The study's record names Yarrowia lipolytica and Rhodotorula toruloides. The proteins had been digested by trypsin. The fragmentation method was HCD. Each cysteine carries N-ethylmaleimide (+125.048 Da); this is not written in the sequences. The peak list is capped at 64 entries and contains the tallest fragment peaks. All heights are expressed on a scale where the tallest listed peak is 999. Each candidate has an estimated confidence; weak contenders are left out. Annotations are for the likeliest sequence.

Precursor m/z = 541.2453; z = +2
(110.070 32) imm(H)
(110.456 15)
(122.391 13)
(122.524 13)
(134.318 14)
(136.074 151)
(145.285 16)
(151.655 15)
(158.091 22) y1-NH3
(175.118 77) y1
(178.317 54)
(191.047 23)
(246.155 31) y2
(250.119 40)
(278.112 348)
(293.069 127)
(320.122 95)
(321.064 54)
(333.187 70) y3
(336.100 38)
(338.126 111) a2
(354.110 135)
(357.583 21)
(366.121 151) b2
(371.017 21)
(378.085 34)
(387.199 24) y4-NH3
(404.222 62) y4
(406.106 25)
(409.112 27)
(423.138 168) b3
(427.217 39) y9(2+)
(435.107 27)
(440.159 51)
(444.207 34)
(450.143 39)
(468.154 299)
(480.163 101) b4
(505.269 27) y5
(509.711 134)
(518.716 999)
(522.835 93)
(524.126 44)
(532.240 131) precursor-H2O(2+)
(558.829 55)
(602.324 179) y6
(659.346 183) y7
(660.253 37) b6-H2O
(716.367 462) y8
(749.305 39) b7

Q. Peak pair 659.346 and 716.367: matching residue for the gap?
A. The observed gap, 57.021, agrees with the residue mass of glycine (G), 57.021.

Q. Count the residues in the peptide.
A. Length: 10 residues.

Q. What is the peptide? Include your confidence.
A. CHGGPTASAR
Probability: 99%

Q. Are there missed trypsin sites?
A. None were missed.

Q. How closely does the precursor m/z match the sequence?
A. The mass error is -1.0 ppm, as the calculated m/z is 541.2458.

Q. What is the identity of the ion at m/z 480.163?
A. The peak at m/z 480.163 is the ion b4, which here means the first 4 residues (CHGG), charge 1+.